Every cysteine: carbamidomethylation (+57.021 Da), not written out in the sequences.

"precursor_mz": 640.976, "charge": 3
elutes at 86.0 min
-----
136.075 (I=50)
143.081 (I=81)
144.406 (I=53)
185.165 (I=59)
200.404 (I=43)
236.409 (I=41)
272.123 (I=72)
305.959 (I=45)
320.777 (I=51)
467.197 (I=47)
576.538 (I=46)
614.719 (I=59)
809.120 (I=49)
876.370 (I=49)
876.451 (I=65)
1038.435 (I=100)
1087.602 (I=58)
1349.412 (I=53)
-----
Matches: {"AAELVTANLSEYESHMR": "60%", "something else": "40%"}
Ions assigned: 136.075 [imm(Y)]; 143.081 [b2]; 272.123 [b3]; 467.197 [y7-H2O++]; 1038.435 [y8]

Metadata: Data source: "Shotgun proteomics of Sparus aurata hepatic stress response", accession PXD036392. The biological material was derived from Sparus aurata. Experimental condition: material: liver; trial: overcrowding; time: 54 days. Protease: trypsin. Analysis was carried out on Q Exactive.